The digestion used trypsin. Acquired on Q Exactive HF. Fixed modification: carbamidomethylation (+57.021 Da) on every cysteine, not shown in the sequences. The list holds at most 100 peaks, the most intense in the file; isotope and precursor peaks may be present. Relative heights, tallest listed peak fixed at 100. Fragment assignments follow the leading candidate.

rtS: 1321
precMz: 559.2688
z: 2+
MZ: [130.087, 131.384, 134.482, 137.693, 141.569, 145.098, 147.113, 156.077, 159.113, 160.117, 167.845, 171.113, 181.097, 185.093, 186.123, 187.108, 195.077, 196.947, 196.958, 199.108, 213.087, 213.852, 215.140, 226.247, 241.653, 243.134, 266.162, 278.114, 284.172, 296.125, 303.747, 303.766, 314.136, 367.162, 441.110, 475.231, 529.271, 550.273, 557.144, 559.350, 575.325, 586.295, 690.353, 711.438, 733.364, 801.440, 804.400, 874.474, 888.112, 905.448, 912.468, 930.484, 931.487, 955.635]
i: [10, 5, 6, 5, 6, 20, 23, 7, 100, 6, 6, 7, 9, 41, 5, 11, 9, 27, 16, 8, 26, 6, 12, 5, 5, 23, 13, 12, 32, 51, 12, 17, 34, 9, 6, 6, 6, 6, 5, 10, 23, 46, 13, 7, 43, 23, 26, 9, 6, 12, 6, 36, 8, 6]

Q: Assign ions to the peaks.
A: 147.113 [y1+]; 284.172 [y2+]; 529.271 [y5+]; 586.295 [y6+]; 733.364 [y7+]; 804.400 [y8+]; 905.448 [y9+]; 213.087 [b2+]; 314.136 [b3+]; 130.087 [y1-NH3+]; 266.162 [y2-H2O+]; 195.077 [b2-H2O+]; 296.125 [b3-H2O+]; 367.162 [b4-H2O+]; 185.093 [a2+]; 171.113 [int(PT-CO)]; 181.097 [int(PT-H2O)]; 199.108 [int(PT)]

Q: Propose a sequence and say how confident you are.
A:
* DPTAFGSGTHK	firm, 99%

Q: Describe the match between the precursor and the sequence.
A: Error in ppm: +2.7 (calculated m/z 559.2673).

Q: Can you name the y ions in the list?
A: y1, y2, y5, y6, y7, y8 and y9.

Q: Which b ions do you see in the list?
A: b2 and b3.

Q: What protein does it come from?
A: Hyaluronan and proteoglycan link protein 1 (HAPLN1, Q28381), residues 66 to 76.